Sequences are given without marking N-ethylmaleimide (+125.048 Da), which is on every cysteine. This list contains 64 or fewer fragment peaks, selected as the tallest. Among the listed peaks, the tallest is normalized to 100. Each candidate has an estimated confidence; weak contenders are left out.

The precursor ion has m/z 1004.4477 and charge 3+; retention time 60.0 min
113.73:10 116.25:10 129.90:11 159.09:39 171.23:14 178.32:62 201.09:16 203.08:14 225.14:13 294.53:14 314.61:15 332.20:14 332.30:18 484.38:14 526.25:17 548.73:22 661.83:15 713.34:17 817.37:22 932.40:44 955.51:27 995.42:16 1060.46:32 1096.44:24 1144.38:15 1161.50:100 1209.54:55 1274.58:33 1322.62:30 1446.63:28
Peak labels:
526.25  y4+
817.37  y6+
932.40  y7+
1060.46  y8+
1161.50  y9+
1274.58  y10+
1446.63  y12+
201.09  b2+
1096.44  b9+
548.73  b9++
1209.54  b10+
1322.62  b11+
159.09  immonium W
ID: AEWPEHM(+15.99)QALLENGDITQDQYDTYK
Posterior probability: 0.90
PTMs: oxidation on M7
Chemical formula: C131H191N33O47S
Error: -2.6 ppm
Intensity explained: 61%
Backbone bonds with an ion: 11 of 24
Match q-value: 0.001
Neutral mass: 3010.321 Da
Stretches of unproven order: A1-E2, W3-A9, E12-N13, G14-D15, Q20-Y21, D22-K25

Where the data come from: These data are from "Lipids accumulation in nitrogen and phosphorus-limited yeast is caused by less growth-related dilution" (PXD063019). Species in the dataset: Yarrowia lipolytica and Rhodotorula toruloides. Recorded for this sample: strain: IFO0880; material: cells; method: label-free data-dependent acquisition, Orbitrap Fusion Lumos. Proteins were digested with trypsin. Fragmentation | HCD.